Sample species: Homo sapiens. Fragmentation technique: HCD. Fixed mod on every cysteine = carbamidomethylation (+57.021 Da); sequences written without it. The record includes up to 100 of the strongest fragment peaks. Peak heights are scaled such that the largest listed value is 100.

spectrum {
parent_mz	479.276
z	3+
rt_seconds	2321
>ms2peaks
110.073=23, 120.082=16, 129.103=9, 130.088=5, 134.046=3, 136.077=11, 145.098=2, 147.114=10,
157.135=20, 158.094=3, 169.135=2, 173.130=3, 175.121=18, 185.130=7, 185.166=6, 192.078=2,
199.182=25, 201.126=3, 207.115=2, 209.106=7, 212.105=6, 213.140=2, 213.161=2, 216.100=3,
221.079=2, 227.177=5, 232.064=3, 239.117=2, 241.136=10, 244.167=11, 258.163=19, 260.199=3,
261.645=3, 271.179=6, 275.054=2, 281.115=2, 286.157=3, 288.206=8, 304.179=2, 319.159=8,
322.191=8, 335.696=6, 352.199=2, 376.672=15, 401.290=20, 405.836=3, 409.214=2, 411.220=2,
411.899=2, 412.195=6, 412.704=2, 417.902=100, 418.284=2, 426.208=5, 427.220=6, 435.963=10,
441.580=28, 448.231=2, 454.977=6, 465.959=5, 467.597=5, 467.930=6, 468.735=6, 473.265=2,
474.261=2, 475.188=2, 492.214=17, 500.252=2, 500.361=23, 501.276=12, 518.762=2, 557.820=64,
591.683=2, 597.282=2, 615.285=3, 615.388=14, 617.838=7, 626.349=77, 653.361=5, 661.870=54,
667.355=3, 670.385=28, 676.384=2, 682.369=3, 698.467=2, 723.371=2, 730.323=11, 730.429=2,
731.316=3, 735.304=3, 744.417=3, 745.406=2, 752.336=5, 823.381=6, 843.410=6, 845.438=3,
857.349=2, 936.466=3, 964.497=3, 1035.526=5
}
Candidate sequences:
* LAHIRDDDVIIR (confident)
PTMs: none
Formula: C62H106N20O19
Intensity explained: 62%
Backbone bonds with an ion: 10 of 11
From protein: Disintegrin and metalloproteinase domain-containing protein 17 (ADAM17, P78536)
Position in protein: 128-139
Species: Homo sapiens
Neutral mass: 1434.806 Da
Residues the ladder does not order: none
Peak identities: 110.07 [imm. H] | 157.14 [a(2)] | 158.09 [y(1)-17] | 175.12 [y(1)] | 185.13 [b(2)] | 185.17 [internal VI-28] | 199.18 [internal II-28] | 209.11 [internal AH] | 213.16 [internal VI] | 227.18 [internal II] | 271.18 [y(2)-17] | 288.21 [y(2)] | 304.18 [b(3)-18] | 322.19 [b(3)] | 401.29 [y(3)] | 411.22 [b(7)^2] | 417.90 [y(10)^3] | 441.58 [y(11)^3] | 468.74 [b(8)^2] | 500.25 [internal IRDD] | 500.36 [y(4)] | 501.28 [y(8)^2] | 557.82 [y(9)^2] | 615.39 [y(5)] | 617.84 [y(10)-17^2] | 626.35 [y(10)^2] | 653.36 [y(11)-17^2] | 661.87 [y(11)^2] | 845.44 [y(7)] | 936.47 [b(8)] | 1035.53 [b(9)]